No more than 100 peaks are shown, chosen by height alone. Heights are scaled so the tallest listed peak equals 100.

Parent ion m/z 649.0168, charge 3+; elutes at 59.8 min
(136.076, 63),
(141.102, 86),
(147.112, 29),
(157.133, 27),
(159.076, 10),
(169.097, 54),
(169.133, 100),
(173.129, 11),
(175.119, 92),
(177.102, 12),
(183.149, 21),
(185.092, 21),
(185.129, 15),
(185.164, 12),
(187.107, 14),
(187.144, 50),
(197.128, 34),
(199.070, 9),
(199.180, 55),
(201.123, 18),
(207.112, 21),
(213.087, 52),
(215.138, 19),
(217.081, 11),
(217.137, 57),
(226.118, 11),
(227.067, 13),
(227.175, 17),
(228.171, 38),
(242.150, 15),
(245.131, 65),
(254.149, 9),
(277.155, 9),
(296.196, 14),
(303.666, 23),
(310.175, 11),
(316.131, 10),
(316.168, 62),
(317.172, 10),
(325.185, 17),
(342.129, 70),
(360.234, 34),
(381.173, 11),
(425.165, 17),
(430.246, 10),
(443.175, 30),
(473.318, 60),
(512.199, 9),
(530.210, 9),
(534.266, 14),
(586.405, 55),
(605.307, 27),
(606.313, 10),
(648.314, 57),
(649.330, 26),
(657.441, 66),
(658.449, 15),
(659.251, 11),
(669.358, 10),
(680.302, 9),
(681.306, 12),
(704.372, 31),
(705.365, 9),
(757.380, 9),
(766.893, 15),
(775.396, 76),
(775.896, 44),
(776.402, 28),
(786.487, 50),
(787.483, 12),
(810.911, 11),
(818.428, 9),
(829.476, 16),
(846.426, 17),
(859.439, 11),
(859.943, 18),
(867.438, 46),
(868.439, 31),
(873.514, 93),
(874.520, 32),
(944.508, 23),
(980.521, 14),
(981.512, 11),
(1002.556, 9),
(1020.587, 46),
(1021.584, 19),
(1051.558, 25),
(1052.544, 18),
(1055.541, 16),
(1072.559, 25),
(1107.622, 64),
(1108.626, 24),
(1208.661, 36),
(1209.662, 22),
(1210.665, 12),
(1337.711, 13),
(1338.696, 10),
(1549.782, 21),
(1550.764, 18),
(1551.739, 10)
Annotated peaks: 175.12 y1, 228.17 b2, 342.13 internal PDE, 360.23 y2, 443.18 internal PDET, 473.32 y3, 530.21 internal PDETS, 586.41 y4, 657.44 y5, 658.45 y5 iso1, 669.36 y11(2+), 766.89 y13-17(2+), 775.40 y13(2+), 775.90 y13(2+) iso1, 776.40 y13(2+) iso2, 786.49 y6, 787.48 y6 iso1, 810.91 y14(2+), 859.44 y15(2+), 859.94 y15(2+) iso1, 873.51 y7, 874.52 y7 iso1, 1002.56 y8-18, 1020.59 y8, 1021.58 y8 iso1, 1107.62 y9, 1108.63 y9 iso1, 1208.66 y10, 1209.66 y10 iso1, 1210.67 y10 iso2, 1337.71 y11, 1549.78 y13
Hits:
#1 VKPAPDETSFSEALLK[Carbamidomethyl]R (very likely, 90%)
Monoisotopic mass: 1944.0316 Da
Precursor mass error: -1.6 ppm
Bonds covered: 14 of 16
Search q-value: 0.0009
Source protein: Interleukin enhancer-binding factor 2 (ILF2, Q12905)
Protein positions: 44-60

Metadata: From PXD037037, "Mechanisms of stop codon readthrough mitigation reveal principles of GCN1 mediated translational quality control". The study's record names Caenorhabditis elegans and Homo sapiens. Enzyme used for proteolysis: trypsin. Precursors were fragmented using HCD; instrument: Q Exactive HF.